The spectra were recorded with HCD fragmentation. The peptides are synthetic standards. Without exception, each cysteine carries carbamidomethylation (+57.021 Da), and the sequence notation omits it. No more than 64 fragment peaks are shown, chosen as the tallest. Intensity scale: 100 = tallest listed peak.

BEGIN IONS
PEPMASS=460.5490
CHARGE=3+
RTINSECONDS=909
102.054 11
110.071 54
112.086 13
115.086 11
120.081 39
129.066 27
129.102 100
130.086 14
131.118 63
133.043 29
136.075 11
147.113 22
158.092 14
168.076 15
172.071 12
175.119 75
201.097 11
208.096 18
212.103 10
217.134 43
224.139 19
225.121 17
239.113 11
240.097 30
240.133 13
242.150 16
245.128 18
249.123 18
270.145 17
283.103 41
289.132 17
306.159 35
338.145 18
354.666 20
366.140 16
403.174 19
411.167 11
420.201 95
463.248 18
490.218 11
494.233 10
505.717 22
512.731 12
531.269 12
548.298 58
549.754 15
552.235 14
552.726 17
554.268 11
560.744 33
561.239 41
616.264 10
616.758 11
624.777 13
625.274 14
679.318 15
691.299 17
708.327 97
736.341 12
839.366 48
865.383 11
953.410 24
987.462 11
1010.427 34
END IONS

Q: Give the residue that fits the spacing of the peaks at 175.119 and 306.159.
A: They sit 131.040 apart, and that matches methionine (M) (residue mass 131.040).

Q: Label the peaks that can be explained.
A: y1 at 175.119; y2 at 306.159; y3 at 420.201; y4 at 548.298; y5 at 708.327; y5^2+ at 354.666; y6 at 839.366; y7 at 953.410; y8 at 1010.427; y8^2+ at 505.717; b2 at 242.150; y1-NH3 at 158.092; y2-NH3 at 289.132; y3-NH3 at 403.174; y4-NH3 at 531.269; y5-NH3 at 691.299; y9-NH3^2+ at 561.239; b2-H2O at 224.139; b2-NH3 at 225.121; int GN at 172.071; immonium R-NH3 at 112.086; immonium C(cam) at 133.043

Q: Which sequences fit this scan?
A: LQQGNMCKNMR
Probability: 98%
Other candidates: none

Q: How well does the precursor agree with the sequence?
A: Computed m/z 460.5495, giving -1.2 ppm error.